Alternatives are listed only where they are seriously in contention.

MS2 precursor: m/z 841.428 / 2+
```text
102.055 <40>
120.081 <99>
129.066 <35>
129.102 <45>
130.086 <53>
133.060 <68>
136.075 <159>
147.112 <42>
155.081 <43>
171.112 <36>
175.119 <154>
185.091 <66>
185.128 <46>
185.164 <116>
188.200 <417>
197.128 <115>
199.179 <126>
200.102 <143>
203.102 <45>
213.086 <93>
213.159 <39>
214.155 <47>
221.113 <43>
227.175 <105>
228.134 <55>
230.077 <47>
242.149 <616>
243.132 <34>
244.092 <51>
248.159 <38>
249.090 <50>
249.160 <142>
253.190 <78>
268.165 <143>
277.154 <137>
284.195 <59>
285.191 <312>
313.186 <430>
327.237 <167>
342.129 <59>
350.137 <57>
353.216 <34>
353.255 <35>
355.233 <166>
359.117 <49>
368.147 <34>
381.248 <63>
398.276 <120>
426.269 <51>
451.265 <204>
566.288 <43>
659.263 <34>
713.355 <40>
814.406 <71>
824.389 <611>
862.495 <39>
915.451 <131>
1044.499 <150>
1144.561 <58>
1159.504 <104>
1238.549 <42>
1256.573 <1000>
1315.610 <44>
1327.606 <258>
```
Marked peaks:
m/z 102.06: immonium E
m/z 120.08: immonium F
m/z 129.07: b2
m/z 136.08: immonium Y
m/z 171.11: internal GL
m/z 175.12: y1
m/z 185.09: internal PD-CO
m/z 185.13: internal IA
m/z 199.18: internal LI-CO
m/z 203.10: internal TT
m/z 213.09: internal PD
m/z 214.16: a3
m/z 227.18: internal LI
m/z 242.15: b3
m/z 249.16: internal YL-CO
m/z 277.15: internal YL
m/z 284.20: internal GLI
m/z 327.24: a4
m/z 342.13: internal PDE
m/z 355.23: b4
m/z 398.28: a5
m/z 426.27: b5
m/z 451.27: y3
m/z 566.29: y4
m/z 713.36: y5
m/z 814.41: y6
m/z 915.45: y7
m/z 1044.50: y8
m/z 1159.50: y9
m/z 1238.55: y10-H2O
m/z 1256.57: y10
m/z 1327.61: y11
Leading candidate: AGLIAPDETTFDYLR, confident
Modifications: none
Bonds covered: 12 of 14
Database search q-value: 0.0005

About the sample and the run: The peptides come from proteins digested with trypsin. The mass spectrometer used for acquisition was Q Exactive. Fragment peaks have been charge-reduced to 1+ wherever their charge could be determined.